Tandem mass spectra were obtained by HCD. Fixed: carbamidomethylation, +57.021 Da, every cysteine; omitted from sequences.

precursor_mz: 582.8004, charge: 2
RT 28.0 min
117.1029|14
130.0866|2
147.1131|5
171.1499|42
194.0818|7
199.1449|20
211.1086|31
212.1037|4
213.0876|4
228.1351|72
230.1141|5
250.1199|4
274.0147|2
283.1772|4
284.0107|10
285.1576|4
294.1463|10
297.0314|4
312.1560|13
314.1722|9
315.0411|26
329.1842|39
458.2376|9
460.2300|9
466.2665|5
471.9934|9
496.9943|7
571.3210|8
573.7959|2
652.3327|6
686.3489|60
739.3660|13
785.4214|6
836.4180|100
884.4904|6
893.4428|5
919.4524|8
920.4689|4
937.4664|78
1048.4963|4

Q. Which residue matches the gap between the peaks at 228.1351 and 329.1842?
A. The spacing comes out at 101.0491. That corresponds to threonine (T), residue mass 101.0477.

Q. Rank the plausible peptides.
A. VQTPSGETAFK
Reliability: high, 99%

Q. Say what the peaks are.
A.
147.1131: y1
466.2665: y4
652.3327: y6
739.3660: y7
836.4180: y8
937.4664: y9
228.1351: b2
329.1842: b3
130.0866: y1-17
919.4524: y9-18
460.2300: y9-18^2+
1048.4963: y10-17
211.1086: b2-17
312.1560: b3-17
573.7959: precursor-18^2+
212.1037: internal QT-18
230.1141: internal QT

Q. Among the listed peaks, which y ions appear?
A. y1, y4, y6, y7, y8 and y9.